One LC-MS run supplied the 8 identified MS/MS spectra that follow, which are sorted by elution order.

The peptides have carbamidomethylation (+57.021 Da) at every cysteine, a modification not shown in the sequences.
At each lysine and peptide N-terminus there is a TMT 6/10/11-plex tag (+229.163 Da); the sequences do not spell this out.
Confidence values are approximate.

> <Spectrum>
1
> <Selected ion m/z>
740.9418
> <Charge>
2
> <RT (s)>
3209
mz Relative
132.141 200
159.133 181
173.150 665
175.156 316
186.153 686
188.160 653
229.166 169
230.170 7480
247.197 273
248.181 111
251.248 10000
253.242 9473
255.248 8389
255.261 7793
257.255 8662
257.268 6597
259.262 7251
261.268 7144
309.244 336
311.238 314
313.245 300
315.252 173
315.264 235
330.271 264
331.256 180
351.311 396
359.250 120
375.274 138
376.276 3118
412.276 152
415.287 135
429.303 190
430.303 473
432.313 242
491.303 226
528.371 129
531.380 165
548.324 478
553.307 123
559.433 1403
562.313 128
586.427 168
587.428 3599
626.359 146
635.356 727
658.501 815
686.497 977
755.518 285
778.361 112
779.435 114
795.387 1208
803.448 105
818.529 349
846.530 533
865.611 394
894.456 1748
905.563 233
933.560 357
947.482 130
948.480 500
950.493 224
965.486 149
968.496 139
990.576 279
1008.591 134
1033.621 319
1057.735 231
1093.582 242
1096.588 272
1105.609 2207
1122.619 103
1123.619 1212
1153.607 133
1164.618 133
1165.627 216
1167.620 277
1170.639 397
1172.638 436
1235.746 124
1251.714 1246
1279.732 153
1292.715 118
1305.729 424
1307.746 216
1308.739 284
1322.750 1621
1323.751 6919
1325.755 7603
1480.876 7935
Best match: KVCSGDK
Confidence: 90%
What each peak is:
mz,ion
376.276,y1
491.303,y2
548.324,y3
635.356,y4
795.387,y5
894.456,y6
587.428,b1
686.497,b2
846.530,b3
933.560,b4
990.576,b5
1105.609,b6
553.307,b6^2
359.250,y1-NH3
778.361,y5-NH3
559.433,a1
658.501,a2
818.529,a3
905.563,a4
1480.876,precursor
230.170,tag ion

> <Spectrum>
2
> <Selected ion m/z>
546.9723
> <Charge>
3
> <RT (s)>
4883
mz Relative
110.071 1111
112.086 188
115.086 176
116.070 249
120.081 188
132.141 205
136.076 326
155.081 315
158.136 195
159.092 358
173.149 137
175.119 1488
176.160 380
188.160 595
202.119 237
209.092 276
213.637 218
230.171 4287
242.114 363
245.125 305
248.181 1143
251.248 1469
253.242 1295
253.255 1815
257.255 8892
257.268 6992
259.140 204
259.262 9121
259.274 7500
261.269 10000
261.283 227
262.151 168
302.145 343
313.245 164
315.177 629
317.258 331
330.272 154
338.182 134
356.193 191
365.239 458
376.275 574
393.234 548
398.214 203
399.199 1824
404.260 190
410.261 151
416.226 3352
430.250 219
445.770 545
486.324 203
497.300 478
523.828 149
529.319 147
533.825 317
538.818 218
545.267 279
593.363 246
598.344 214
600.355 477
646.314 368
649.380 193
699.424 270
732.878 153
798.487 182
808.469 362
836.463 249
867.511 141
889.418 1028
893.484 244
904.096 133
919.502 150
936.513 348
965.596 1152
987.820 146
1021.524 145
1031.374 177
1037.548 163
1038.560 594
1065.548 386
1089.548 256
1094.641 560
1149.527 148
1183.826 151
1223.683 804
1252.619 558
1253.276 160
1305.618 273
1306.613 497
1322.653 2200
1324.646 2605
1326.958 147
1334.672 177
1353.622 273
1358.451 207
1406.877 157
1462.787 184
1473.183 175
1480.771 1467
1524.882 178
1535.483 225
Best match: YKGWTEPGSR
Confidence: 90%
What each peak is:
mz,ion
175.119,y1
262.151,y2
416.226,y4
545.267,y5
646.314,y6
889.418,y8
393.234,b1
404.260,b3^2
497.300,b4^2
1094.641,b5
1223.683,b6
245.125,y2-NH3
302.145,y3-NH3
398.214,y4-H2O
399.199,y4-NH3
538.818,b5-H2O^2
365.239,a1
112.086,imm(R-NH3)
136.076,imm(Y)
159.092,imm(W)
230.171,tag ion

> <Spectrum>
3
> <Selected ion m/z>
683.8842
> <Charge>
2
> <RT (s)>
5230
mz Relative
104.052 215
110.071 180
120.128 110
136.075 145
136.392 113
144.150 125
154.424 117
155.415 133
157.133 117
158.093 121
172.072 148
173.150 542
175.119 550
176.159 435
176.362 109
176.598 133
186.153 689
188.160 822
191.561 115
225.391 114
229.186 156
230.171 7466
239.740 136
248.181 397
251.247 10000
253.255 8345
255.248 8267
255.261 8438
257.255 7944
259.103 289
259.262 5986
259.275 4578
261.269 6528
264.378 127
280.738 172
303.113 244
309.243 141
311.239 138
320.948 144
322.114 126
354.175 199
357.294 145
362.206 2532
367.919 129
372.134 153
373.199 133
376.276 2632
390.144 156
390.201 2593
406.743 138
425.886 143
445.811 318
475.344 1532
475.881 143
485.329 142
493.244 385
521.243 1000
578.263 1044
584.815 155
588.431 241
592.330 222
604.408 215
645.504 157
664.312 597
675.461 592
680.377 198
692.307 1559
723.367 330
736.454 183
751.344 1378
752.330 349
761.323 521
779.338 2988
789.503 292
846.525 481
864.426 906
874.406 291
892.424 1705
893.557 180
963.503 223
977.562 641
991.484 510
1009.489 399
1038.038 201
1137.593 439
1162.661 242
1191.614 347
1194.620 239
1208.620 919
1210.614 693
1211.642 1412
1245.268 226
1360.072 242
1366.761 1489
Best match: CMGNSIVK
Confidence: 99%
What each peak is:
mz,ion
376.276,y1
475.344,y2
588.431,y3
675.461,y4
789.503,y5
846.525,y6
977.562,y7
390.201,b1
521.243,b2
578.263,b3
692.307,b4
779.338,b5
892.424,b6
991.484,b7
761.323,b5-H2O
874.406,b6-H2O
362.206,a1
493.244,a2
664.312,a4
751.344,a5
864.426,a6
963.503,a7
1366.761,precursor
104.052,imm(M)
230.171,tag ion

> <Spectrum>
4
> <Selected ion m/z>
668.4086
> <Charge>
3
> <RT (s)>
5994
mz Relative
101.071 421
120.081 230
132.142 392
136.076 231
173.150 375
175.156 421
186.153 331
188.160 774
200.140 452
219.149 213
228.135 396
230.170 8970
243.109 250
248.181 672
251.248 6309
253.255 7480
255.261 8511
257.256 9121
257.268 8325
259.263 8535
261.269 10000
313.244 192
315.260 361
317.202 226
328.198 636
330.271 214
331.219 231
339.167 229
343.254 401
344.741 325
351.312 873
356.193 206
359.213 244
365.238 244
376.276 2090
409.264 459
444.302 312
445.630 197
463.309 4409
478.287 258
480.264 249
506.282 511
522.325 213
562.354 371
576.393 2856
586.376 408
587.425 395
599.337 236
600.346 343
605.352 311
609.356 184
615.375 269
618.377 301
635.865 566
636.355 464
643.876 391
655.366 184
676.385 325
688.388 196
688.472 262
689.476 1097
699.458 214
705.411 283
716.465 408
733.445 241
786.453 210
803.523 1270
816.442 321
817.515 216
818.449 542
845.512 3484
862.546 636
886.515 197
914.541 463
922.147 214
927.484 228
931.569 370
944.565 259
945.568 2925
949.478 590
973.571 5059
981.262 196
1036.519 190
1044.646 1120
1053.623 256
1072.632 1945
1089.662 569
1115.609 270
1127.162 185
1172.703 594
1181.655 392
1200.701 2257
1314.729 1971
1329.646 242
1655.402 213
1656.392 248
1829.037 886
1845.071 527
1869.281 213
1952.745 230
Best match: KEEQVQNLISK
Confidence: 99%
What each peak is:
mz,ion
376.276,y1
463.309,y2
576.393,y3
689.476,y4
803.523,y5
931.569,y6
587.425,b1
716.465,b2
845.512,b3
973.571,b4
1072.632,b5
1200.701,b6
1314.729,b7
914.541,y6-NH3
635.865,y9-NH3^2
478.287,b4-H2O^2
705.411,b8-H2O^2
688.472,a2
817.515,a3
1044.646,a5
1172.703,a6
356.193,internal QVQ
101.071,imm(Q)
230.170,tag ion

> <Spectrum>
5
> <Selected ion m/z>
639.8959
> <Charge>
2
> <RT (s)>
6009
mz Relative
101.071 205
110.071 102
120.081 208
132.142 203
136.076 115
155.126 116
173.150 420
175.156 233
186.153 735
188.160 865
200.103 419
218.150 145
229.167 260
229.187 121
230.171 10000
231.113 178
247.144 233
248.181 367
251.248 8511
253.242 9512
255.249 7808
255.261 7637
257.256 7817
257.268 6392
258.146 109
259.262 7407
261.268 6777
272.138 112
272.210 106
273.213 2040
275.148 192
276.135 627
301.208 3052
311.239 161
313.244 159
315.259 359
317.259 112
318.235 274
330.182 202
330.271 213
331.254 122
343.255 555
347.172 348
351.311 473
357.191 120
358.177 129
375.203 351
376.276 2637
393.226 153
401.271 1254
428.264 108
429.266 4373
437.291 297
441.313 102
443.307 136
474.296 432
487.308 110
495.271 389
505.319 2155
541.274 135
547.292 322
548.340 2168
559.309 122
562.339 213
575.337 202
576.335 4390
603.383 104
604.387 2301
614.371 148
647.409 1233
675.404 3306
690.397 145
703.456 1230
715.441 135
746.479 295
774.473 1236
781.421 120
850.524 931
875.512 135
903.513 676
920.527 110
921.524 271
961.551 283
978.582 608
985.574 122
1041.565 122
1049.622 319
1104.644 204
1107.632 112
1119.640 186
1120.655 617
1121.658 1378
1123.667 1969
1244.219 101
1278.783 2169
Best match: AQFVVEK
Confidence: 99%
What each peak is:
mz,ion
376.276,y1
505.319,y2
604.387,y3
703.456,y4
850.524,y5
978.582,y6
301.208,b1
429.266,b2
576.335,b3
675.404,b4
774.473,b5
903.513,b6
487.308,y2-H2O
961.551,y6-NH3
559.309,b3-NH3
273.213,a1
401.271,a2
548.340,a3
647.409,a4
746.479,a5
1278.783,precursor
375.203,internal QFV
101.071,imm(Q)
120.081,imm(F)
230.171,tag ion

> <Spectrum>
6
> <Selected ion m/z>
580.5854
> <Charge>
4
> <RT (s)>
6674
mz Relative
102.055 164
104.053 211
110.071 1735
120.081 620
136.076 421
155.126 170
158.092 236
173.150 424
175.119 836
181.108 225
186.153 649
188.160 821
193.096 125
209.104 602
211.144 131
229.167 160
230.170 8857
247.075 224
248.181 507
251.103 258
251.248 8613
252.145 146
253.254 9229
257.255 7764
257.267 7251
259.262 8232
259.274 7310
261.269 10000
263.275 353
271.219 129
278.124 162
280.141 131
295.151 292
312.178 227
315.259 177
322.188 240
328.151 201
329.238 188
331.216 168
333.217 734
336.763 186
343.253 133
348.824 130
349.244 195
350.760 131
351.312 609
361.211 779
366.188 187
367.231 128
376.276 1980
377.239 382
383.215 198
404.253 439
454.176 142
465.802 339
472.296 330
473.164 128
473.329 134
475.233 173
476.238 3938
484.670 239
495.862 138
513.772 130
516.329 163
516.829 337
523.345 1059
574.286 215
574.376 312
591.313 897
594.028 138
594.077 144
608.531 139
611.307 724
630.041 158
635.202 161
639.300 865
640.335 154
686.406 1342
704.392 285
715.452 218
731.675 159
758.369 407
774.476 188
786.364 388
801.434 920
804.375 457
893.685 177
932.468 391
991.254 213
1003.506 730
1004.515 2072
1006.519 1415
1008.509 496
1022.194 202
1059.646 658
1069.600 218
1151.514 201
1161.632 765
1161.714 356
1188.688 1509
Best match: KLTEEELNSLIAHAHR
Confidence: 90%
What each peak is:
mz,ion
175.119,y1
312.178,y2
383.215,y3
591.313,y5
704.392,y6
350.760,b2^2
465.802,b4^2
1059.646,b5
1188.688,b6
158.092,y1-NH3
295.151,y2-NH3
366.188,y3-NH3
574.286,y5-NH3
102.055,imm(E)
110.071,imm(H)
230.170,tag ion

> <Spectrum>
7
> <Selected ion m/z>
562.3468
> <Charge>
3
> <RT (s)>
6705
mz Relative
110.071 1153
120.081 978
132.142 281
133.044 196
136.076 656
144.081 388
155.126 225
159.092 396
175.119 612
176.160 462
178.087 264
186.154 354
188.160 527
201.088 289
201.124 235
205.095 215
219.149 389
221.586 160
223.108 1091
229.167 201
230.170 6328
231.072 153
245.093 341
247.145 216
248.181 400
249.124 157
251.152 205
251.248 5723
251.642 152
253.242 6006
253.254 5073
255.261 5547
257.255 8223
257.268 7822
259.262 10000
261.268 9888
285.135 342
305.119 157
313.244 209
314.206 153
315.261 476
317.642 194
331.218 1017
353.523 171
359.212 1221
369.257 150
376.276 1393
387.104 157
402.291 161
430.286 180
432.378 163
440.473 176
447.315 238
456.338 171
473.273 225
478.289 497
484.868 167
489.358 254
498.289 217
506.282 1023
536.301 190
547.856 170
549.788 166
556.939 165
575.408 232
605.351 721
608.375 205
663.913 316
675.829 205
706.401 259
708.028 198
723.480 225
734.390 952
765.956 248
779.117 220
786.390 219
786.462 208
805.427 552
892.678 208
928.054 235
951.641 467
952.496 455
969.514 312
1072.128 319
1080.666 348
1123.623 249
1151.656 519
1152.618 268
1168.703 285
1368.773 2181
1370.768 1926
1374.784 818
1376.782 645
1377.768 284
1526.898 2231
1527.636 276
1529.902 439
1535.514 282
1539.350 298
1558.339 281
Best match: EFVEAFKK
Confidence: 90%
What each peak is:
mz,ion
376.276,y1
951.641,y4
663.913,y7^2
359.212,b1
506.282,b2
605.351,b3
734.390,b4
805.427,b5
952.496,b6
331.218,a1
478.289,a2
706.401,a4
120.081,imm(F)
230.170,tag ion

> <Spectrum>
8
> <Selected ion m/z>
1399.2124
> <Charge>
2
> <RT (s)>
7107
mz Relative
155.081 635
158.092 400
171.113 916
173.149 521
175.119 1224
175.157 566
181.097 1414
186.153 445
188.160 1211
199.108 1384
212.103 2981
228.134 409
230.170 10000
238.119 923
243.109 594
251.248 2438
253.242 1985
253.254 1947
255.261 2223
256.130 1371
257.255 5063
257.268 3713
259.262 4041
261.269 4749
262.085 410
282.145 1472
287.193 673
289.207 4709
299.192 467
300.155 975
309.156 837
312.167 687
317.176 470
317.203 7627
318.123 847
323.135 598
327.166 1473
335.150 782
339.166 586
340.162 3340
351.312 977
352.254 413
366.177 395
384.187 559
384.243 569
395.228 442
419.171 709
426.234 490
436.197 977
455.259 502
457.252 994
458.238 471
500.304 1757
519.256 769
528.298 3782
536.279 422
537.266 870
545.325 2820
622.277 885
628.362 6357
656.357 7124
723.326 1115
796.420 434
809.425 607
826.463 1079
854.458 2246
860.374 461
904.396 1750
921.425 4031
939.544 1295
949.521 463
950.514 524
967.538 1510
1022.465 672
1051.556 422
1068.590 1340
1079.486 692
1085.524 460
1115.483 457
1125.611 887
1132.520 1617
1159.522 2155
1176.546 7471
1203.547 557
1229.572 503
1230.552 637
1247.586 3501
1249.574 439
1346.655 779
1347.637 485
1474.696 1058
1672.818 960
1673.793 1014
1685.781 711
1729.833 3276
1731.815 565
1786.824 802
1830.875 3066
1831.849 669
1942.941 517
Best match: SPNQPTLTGPTQVAPGTPTTWTCR
Confidence: 99%
What each peak is:
mz,ion
175.119,y1
335.150,y2
436.197,y3
622.277,y4
723.326,y5
921.425,y7
1022.465,y8
1079.486,y9
1176.546,y10
1247.586,y11
1346.655,y12
1672.818,y15
1729.833,y16
1830.875,y17
317.203,b1
528.298,b3
656.357,b4
854.458,b6
967.538,b7
1068.590,b8
1125.611,b9
158.092,y1-NH3
318.123,y2-NH3
419.171,y3-NH3
904.396,y7-NH3
1159.522,y10-NH3
1229.572,y11-H2O
1230.552,y11-NH3
950.514,b7-NH3
1051.556,b8-NH3
289.207,a1
500.304,a3
628.362,a4
826.463,a6
939.544,a7
155.081,internal GP
171.113,internal VA
181.097,internal PT-H2O
199.108,internal PT
212.103,internal PN
228.134,internal QV
238.119,internal TGP-H2O
243.109,internal NQ
256.130,internal TGP
262.085,internal TC
282.145,internal TPT-H2O
300.155,internal TPT
309.156,internal QPT-H2O
327.166,internal QPT
340.162,internal PNQ
384.187,internal GPTQ
426.234,internal PTQV
230.170,tag ion

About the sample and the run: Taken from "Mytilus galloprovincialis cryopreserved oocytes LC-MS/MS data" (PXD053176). Sampled organism(s): Mytilus galloprovincialis. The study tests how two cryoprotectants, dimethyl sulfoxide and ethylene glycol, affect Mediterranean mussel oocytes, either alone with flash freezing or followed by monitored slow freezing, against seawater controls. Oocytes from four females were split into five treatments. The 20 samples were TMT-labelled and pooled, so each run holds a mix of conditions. Recorded for this sample: material: oocytes; multiplexed conditions: seawater control, DMSO 1.5 M, ethylene glycol 1.5 M, each cryoprotectant with flash freezing or monitored slow freezing; fraction: 6. Digestion protease: trypsin. The spectra were recorded on LTQ Orbitrap Elite.